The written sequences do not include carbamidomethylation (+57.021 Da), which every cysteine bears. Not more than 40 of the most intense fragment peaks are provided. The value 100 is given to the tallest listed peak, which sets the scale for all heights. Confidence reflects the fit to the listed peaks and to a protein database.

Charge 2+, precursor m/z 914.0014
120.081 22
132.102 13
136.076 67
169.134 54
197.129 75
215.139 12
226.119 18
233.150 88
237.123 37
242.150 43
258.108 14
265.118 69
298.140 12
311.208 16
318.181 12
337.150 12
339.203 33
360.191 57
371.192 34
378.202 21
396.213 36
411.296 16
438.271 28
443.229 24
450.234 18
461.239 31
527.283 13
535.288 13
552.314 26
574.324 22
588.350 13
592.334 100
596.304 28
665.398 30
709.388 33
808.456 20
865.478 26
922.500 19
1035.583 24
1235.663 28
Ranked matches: {"IQEPGAIVNIAEPVYTL": "99%"}
Chemical formula: C84H135N19O26; Taxon: Legionella pneumophila; Residues the ladder does not order: I1-Q2, P4-A6, A11-E12, P13-V14
Peak identities:
ion	m/z
y1	132.102
immonium Y	136.076
int(PV-CO)	169.134
int(PV)	197.129
y2-H2O	215.139
int(PGA)	226.119
y2	233.150
int(YT-CO)	237.123
b2	242.150
int(QE)	258.108
int(YT)	265.118
int(AEP)	298.140
int(PGAI)	339.203
int(PVY)	360.191
b3	371.192
y3-H2O	378.202
y3	396.213
int(PGAIV)	438.271
b4-H2O	450.234
int(PVYT)	461.239
int(PGAIVN)	552.314
y5-H2O	574.324
y5	592.334
b6	596.304
b7	709.388
b8	808.456
b9	922.500
b10	1035.583
b12	1235.663

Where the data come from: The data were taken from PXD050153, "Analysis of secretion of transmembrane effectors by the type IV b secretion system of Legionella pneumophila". This one is from Legionella pneumophila. The study asks how transmembrane-domain effectors of Legionella pneumophila are secreted by the type IVb (Dot/Icm) secretion system. Bacterial crude membranes were separated on a sucrose density gradient into 12 fractions, and fractions were analysed by in-gel digestion and LC-MS/MS to profile effector localisation. Some inner membrane samples were urea-extracted before analysis. The digesting enzyme was trypsin. These are HCD spectra acquired on Q Exactive.